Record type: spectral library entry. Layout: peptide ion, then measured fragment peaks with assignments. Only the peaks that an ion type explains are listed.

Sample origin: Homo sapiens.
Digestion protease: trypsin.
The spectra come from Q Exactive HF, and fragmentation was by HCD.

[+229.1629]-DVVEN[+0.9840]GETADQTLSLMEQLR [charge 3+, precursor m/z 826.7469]
145.0970	13	internal TA-28
155.0814	16	internal TA-18
158.0924	24	y1-17
159.0765	10	internal GE-28
173.0920	14	internal TA
175.1189	70	y1
187.0713	23	internal GE
201.1233	14	internal LS
227.0660	13	internal EN[+0.9840]-18
230.1700	20	intact tag
240.0977	12	internal EQ-18
244.0926	20	internal DQ
245.0768	10	internal EN[+0.9840]
258.1082	9	internal EQ
261.0902	11	internal ME
270.1084	19	internal GET-18
288.1188	17	internal GET
288.2029	16	y2
345.1970	46	b1
389.1489	10	internal MEQ
416.2606	19	y3
416.2717	14	a2
444.2652	81	b2
515.3389	13	a3
543.3340	98	b3
545.3043	34	y4
672.3764	71	b4
676.3442	49	y5
787.4032	100	b5
789.4291	36	y6
844.4246	59	b6
876.4603	97	y7
945.4722	22	a7
973.4675	68	b7
989.5446	47	y8
1056.5043	23	b8-18
1074.5148	17	b8
1090.5914	36	y9
1145.5503	11	b9
1201.6241	9	y10-17
1218.6521	9	y10
1260.5781	19	b10
Confidence in the match: 99%

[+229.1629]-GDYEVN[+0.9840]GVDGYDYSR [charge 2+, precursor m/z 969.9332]
136.0757	56	imm. Y
158.0924	17	y1-17
175.1189	44	y1
230.1702	94	intact tag
245.1243	15	y2-17
262.1508	9	y2
287.1914	12	b1
336.1187	14	internal DGY
402.2184	83	b2
407.2035	9	y3-18
425.2140	88	y3
523.2145	10	y4-17
537.2868	16	a3
565.2817	22	b3
666.3290	38	a4
694.3240	100	b4
760.3254	94	y6
765.3978	15	a5
793.3918	30	b5
908.4189	45	b6
965.4407	14	b7
1031.4419	72	y9
1146.4692	14	y10
1179.5354	10	b9
Confidence in the match: 99%

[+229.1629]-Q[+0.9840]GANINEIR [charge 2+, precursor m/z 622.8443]
112.0872	12	imm. R-17
158.0924	22	y1-17
175.1189	86	y1
226.0817	6	internal NE-18
228.1341	8	internal NI
230.1703	100	intact tag
243.1087	6	internal GAN
244.0928	10	internal NE
271.1761	13	y2-17
288.2029	78	y2
331.2175	17	a1
357.1766	8	internal INE
359.2124	23	b1
416.2339	17	b2
459.2760	9	a3
487.2714	23	b3
514.2616	8	y4-17
531.2877	6	y4
573.3190	12	a4
601.3143	94	b4
644.3700	6	y5
686.4032	18	a5
714.3979	33	b5
741.3876	6	y6-17
828.4407	29	b6
886.4731	34	y8
929.4888	13	a7
957.4838	30	b7
Confidence in the match: 99%

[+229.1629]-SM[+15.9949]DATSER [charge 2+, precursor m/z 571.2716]
112.0872	12	imm. R-17
158.0924	17	y1-17
175.1189	69	y1
230.1701	28	intact tag
287.1348	5	y2-17
289.2070	24	a1
304.1612	5	y2
317.2018	8	b1
374.1670	7	y3-17
391.1936	12	y3
475.2141	6	y4-17
492.2408	3	y4
515.2660	49	b3-64
539.2720	100	precursor-64^2+
545.2674	4	y5-18
563.2783	54	y5
579.2659	6	b3
586.3031	15	b4-64
678.3049	8	y6
687.3502	13	b5-64
761.3420	6	y7-64
774.3824	11	b6-64
903.4279	3	b7-64
Confidence in the match: 99%

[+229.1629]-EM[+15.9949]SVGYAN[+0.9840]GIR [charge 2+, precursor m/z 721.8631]
112.0872	8	imm. R-17
136.0757	13	imm. Y
158.0923	18	y1-17
175.1189	57	y1
230.1701	62	intact tag
271.1761	9	y2-17
288.2029	5	y2
328.1974	8	y3-17
331.2172	31	a1
345.2242	100	y3
359.2122	14	b1
443.2243	7	y4-17
460.2507	17	y4
529.2810	11	b3-64
628.3495	8	b4-64
685.3718	15	b5-64
689.8575	37	precursor-64^2+
848.4344	13	b6-64
850.4427	9	y8
919.4708	9	y9-18
937.4777	9	y9
1020.5127	8	y10-64
1034.5021	26	b8-64
1091.5153	6	b9-64
Confidence in the match: 99%